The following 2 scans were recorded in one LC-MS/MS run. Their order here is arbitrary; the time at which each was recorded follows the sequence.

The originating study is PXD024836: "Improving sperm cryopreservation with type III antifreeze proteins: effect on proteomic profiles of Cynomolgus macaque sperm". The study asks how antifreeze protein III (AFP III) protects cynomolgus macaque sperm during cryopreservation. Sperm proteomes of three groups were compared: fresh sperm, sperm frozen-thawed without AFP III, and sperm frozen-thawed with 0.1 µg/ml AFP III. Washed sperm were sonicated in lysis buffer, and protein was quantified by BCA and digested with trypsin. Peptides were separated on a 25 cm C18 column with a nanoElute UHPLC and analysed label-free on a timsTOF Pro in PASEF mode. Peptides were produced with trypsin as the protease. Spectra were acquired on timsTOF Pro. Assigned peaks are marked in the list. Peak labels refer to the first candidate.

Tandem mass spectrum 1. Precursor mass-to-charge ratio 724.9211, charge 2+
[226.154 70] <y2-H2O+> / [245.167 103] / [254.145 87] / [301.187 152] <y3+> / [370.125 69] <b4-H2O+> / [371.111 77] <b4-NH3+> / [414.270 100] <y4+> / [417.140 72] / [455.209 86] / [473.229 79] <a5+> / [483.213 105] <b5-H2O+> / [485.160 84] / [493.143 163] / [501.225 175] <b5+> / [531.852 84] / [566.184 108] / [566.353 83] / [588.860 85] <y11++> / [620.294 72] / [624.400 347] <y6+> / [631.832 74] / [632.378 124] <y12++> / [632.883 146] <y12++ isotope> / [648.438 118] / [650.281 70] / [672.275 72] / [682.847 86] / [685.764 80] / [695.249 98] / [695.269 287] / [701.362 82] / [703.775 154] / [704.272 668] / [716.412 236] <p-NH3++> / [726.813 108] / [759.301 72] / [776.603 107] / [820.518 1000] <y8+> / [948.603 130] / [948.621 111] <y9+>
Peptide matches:
1) NASN(+0.98)LKPVPLIGPK (confidence 0.90)
tR = 30.8 min

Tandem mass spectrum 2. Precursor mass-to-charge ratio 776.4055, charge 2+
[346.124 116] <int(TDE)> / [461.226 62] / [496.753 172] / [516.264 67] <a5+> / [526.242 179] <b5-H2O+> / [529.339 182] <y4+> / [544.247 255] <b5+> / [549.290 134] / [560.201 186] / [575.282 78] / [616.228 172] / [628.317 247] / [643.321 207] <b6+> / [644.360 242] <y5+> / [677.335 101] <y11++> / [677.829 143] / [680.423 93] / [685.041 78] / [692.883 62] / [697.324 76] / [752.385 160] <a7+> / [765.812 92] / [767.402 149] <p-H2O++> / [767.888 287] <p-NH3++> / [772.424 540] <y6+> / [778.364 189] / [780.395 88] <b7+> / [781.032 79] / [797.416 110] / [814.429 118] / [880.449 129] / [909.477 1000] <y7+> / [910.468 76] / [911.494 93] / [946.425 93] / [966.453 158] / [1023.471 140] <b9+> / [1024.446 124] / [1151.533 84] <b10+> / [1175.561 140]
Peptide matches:
1) VVTDEVHQN(+0.98)QILR (confidence 0.98)
tR = 19.2 min